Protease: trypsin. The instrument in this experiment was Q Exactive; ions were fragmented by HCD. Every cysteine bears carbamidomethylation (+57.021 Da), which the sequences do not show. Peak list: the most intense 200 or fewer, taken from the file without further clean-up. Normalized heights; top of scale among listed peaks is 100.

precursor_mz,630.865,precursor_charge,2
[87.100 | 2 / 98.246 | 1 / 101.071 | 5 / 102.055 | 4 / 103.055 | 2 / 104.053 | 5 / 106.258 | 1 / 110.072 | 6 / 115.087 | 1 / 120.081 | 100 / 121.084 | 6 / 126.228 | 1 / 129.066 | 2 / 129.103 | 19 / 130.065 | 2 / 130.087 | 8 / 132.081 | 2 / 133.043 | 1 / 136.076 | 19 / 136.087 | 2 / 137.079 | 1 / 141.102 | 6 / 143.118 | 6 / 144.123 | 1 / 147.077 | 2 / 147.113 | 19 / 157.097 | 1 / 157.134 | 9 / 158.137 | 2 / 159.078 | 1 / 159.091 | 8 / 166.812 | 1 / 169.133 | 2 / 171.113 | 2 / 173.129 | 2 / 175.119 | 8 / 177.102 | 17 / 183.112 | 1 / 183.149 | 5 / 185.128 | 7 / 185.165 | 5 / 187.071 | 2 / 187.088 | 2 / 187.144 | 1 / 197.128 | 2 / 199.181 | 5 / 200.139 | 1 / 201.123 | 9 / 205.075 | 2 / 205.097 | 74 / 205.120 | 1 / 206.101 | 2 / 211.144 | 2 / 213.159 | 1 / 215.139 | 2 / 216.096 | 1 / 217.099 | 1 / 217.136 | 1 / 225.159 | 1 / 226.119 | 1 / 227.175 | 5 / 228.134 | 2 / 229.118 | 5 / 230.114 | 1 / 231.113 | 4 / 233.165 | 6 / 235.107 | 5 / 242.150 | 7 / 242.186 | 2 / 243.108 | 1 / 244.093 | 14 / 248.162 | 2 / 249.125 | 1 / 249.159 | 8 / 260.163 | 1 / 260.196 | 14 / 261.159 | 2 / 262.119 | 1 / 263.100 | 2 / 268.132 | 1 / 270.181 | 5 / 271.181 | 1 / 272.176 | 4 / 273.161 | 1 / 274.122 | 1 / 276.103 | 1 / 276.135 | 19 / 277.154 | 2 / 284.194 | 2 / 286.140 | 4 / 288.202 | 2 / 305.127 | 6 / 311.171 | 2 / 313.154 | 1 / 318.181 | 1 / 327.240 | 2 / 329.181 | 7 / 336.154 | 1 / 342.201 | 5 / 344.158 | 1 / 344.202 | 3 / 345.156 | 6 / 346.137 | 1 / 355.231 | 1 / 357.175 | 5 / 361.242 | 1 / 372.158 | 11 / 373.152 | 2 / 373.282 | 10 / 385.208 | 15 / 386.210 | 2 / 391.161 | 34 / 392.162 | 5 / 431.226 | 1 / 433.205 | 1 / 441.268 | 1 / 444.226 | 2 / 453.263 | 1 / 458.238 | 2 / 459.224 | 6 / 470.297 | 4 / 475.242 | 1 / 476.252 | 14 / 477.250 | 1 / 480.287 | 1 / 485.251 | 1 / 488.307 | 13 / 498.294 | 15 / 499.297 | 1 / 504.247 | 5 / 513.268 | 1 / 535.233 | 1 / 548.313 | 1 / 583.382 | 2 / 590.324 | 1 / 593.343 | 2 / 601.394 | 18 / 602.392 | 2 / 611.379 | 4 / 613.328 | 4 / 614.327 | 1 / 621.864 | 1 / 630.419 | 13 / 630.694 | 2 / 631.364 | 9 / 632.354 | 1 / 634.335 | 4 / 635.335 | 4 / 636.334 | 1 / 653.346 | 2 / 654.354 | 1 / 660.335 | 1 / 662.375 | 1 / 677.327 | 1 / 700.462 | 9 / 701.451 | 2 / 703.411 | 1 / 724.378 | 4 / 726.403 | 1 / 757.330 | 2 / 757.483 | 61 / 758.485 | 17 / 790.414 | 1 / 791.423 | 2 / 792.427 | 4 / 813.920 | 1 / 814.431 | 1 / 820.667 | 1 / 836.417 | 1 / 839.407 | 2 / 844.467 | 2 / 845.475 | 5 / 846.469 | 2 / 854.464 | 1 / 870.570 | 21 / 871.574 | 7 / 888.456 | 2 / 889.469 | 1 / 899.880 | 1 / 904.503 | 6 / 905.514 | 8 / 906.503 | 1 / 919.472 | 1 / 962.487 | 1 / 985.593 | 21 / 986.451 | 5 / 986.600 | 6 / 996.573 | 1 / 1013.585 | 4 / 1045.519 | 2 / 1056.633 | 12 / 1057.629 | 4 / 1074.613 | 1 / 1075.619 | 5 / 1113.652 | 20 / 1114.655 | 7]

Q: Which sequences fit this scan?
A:
  FGADLGVLDIIK	very strong, 99%

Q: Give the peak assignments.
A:
| m/z | ion |
|---|---|
| 120.081 | immonium F |
| 205.097 | b2 |
| 757.483 | y7 |
| 391.161 | b4 |
| 870.570 | y8 |
| 985.593 | y9 |
| 1113.652 | y11 |
| 129.103 | y1-H2O |
| 276.135 | b3 |
| 147.113 | y1 |
| 601.394 | y5 |
| 177.102 | a2 |
| 758.485 | y7+i |
| 385.208 | int(DLGV) |
| 244.093 | int(GAD) |
| 476.252 | a5 |
| 260.196 | y2 |
| 488.307 | y4 |
| 1056.633 | y10 |
| 373.282 | y3 |
| 201.123 | int(DL-CO) |
| 700.462 | y6 |
| 130.087 | y1-NH3 |
| 1114.655 | y11+i |
| 871.574 | y8+i |
| 121.084 | immonium F+i |
| 986.600 | y9+i |
| 143.118 | int(LG-CO) |
| 357.175 | int(GADL) |
| 229.118 | int(DL) |
| 270.181 | int(LGV) |
| 342.201 | int(LDI) |
| 185.165 | int(VL-CO) |
| 101.071 | int(GA-CO) |
| 199.181 | int(II-CO) |
| 504.247 | b5 |
| 392.162 | b4+i |
| 227.175 | int(II) |
| 286.140 | int(DLG) |
| 470.297 | y4-H2O |
| 1057.629 | y10+i |
| 373.152 | b4-H2O |
| 129.066 | int(GA) |
| 206.101 | b2+i |
| 583.382 | y5-H2O |
| 171.113 | int(LG) |
| 386.210 | int(DLGV)+i |
| 602.392 | y5+i |
| 187.071 | int(AD) |
| 242.186 | y2-H2O |
| 187.088 | b2-H2O |
| 660.335 | b7 |
| 159.078 | int(AD-CO) |
| 621.864 | p-H2O²⁺ |
| 441.268 | int(VLDI) |
| 213.159 | int(VL) |
| 157.097 | int(GV) |
| 144.123 | int(LG-CO)+i |

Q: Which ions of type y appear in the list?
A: y1, y2, y3, y4, y5, y6, y7, y8, y9, y10 and y11.

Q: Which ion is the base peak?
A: m/z 120.081 corresponds to immonium F, i.e. the immonium ion of phenylalanine.